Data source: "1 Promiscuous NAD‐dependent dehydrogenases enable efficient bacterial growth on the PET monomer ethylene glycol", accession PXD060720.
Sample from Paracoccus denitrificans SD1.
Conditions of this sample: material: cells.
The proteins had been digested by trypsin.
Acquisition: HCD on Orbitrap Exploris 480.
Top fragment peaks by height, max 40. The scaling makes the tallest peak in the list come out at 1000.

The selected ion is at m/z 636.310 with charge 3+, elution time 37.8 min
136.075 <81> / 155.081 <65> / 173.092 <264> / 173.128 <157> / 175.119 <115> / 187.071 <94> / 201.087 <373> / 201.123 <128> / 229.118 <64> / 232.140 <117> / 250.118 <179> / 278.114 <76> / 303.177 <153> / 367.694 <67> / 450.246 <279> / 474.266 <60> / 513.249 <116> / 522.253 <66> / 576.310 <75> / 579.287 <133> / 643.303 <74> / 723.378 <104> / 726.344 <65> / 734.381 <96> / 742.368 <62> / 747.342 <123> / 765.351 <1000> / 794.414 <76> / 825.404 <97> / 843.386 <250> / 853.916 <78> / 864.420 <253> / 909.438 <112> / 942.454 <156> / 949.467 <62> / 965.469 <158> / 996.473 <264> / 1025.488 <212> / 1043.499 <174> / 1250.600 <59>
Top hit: GENFGKEPVGTGPYAVER (0.90)
Formula: C84H127N23O28
Matched intensity: 9%
Backbone bonds with an ion: 5 of 17
Species: Paracoccus denitrificans
Order not shown by the fragments: G1-E2, N3-V9, G10-G12, P13-Y14, A15-E17
Peak identities: 175.119 -> y1, 474.266 -> y4, 734.381 -> y6, 367.694 -> y6++, 949.467 -> y9, 187.071 -> b2, 136.075 -> immonium Y